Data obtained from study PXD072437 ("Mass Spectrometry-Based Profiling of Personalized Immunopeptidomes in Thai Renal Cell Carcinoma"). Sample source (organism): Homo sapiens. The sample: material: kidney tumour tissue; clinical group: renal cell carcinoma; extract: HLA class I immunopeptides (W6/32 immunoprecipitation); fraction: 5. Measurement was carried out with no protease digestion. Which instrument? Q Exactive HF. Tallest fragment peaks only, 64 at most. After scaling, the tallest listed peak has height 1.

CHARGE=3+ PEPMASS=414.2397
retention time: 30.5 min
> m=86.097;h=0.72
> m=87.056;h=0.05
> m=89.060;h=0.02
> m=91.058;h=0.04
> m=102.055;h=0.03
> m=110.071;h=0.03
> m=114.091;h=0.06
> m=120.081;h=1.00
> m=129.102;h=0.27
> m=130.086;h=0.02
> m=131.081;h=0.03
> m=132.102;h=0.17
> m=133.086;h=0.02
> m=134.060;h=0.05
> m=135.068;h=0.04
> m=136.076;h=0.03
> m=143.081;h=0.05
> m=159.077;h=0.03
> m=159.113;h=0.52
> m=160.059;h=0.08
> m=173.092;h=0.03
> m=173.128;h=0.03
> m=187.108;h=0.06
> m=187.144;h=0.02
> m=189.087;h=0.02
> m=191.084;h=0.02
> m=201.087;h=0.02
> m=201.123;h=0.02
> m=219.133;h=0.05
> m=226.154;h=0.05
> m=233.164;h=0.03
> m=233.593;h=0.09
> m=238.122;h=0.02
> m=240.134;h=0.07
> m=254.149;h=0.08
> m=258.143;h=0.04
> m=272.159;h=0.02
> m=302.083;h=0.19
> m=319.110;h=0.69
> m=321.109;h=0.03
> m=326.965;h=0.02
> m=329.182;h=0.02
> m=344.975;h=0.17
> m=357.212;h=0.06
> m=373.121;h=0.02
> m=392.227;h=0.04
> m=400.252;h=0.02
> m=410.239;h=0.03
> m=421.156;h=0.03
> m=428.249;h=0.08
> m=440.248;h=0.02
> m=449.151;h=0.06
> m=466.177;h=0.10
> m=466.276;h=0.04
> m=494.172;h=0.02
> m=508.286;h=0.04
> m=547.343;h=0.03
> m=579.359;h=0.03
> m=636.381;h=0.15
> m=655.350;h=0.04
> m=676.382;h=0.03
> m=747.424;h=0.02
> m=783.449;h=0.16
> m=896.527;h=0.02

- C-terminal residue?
  K = lysine.

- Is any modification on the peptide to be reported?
  No modifications to list.

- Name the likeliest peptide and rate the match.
  SVGTIFGIYRK
Assignment confidence: very high

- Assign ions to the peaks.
  86.097 (imm L/I), 120.081 (imm F), 129.102 (y1-H2O), 130.086 (y1-NH3), 131.081 (int GT-CO), 136.076 (imm Y), 159.077 (int GT), 159.113 (a2), 187.108 (b2), 240.134 (int VGT-H2O), 254.149 (int GTI-H2O), 258.143 (int VGT), 272.159 (int GTI), 392.227 (y6++), 440.248 (b5-H2O), 466.276 (y3), 579.359 (y4), 636.381 (y5), 783.449 (y6), 896.527 (y7)

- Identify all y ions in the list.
  y3, y4, y5, y6 and y7.